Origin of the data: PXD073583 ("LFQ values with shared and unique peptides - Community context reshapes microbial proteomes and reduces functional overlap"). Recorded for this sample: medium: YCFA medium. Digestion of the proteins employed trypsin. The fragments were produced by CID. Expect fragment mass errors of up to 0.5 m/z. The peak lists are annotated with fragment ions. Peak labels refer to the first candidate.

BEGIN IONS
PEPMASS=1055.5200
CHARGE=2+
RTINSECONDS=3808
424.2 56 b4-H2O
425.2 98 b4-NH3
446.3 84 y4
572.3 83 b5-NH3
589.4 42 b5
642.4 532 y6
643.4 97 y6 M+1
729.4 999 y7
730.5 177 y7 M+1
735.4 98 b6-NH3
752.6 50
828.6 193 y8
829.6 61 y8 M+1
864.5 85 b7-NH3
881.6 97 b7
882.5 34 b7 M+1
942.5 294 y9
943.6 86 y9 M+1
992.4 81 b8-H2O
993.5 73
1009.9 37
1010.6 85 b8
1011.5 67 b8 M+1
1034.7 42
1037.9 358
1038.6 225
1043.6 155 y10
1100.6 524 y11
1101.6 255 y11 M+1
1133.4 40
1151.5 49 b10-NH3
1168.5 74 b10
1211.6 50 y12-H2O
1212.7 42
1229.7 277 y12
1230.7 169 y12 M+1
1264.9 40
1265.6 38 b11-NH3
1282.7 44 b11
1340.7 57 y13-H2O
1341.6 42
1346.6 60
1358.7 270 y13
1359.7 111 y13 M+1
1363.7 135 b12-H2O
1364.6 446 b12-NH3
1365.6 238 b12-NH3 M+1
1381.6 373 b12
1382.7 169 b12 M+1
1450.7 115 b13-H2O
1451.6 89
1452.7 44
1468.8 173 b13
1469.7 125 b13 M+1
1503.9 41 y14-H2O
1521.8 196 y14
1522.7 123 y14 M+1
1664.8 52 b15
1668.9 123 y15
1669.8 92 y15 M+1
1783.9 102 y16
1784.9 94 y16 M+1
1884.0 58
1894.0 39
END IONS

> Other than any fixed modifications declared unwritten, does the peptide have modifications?
No modifications to list.

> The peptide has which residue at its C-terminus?
Lysine, symbol K.

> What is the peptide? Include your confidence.
QVVDFYEEGTNVSPVDIAK (confidence 99%)

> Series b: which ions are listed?
b5, b7, b8, b10, b11, b12, b13 and b15.